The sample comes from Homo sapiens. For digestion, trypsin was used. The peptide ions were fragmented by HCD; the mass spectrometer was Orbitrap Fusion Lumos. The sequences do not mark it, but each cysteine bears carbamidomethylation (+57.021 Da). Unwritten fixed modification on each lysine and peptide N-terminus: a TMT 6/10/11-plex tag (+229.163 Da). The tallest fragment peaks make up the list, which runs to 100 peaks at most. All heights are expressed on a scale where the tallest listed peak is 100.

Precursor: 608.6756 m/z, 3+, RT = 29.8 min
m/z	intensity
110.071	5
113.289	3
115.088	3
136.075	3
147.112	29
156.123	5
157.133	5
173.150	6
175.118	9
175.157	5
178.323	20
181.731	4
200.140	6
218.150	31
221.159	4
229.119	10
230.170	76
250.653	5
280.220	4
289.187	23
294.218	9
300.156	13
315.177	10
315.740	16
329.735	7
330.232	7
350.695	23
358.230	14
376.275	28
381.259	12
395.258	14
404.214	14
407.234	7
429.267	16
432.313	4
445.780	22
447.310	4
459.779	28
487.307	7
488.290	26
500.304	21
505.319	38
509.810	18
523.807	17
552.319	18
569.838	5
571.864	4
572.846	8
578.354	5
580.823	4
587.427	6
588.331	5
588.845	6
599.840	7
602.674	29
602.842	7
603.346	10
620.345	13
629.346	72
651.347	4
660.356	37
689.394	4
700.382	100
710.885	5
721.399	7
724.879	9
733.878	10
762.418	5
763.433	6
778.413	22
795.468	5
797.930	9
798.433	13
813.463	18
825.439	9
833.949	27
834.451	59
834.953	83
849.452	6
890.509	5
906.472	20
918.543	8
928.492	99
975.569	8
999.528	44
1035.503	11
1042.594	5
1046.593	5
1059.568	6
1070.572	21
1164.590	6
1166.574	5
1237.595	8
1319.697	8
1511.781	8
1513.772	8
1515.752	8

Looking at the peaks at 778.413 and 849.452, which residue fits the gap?
The difference is 71.039, which corresponds to alanine (A), residue mass 71.037.

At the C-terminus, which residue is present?
K, that is, lysine.

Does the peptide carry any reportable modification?
None to report.

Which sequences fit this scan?
KAMEGAGTDEK 99%

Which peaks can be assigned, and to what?
mz,ion
230.170,intact tag
505.319,y2
660.356,b9++
602.674,p-H2O+++
459.779,b4++
376.275,y1
488.290,b5++
778.413,y5
906.472,y7
552.319,b7++
523.807,b6++
395.258,b3++
620.345,y3
1035.503,y8
603.346,b8++ isotope
294.218,b1++
724.879,b10++
1237.595,y10
918.543,b4
975.569,b5
1319.697,b9
329.735,b2++
602.842,b8++
487.307,y2-H2O
721.399,y4
849.452,y6
587.427,b1
651.347,b9-H2O++

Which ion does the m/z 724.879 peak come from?
The ion b10++ gives the peak at m/z 724.879; it corresponds to the first 10 residues (KAMEGAGTDE), charge 2+.

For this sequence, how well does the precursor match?
The deviation from the calculated m/z of 608.6762 is -1.0 ppm.

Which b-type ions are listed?
b1, b2, b3, b4, b5, b6, b7, b8, b9 and b10.

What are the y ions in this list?
y1, y2, y3, y4, y5, y6, y7, y8 and y10.